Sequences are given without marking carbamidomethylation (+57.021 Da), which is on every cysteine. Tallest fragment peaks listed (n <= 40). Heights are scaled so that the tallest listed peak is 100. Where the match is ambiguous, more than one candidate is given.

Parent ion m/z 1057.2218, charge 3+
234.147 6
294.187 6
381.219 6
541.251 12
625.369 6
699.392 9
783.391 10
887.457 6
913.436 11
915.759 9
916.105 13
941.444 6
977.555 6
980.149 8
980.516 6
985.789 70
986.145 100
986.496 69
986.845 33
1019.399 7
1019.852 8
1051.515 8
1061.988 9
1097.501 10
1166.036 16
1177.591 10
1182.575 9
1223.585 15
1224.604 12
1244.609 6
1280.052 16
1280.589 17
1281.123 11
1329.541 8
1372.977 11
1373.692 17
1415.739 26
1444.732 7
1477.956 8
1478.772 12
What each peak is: 234.147 = y2; 381.219 = y3; 541.251 = y4; 913.436 = y7; 783.391 = y13^2+; 1223.585 = y21^2+; 294.187 = b3-H2O
Possible sequences:
- LTPISVLDHALESLDNLRPGDCIVCFSK: 60%
Precursor neutral mass: 3168.644 Da

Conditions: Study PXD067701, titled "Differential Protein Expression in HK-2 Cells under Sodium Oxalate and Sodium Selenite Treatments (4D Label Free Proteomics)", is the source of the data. Taxon: Homo sapiens. The proteins underwent trypsin digestion. Fragmentation: HCD; instrument: Q Exactive.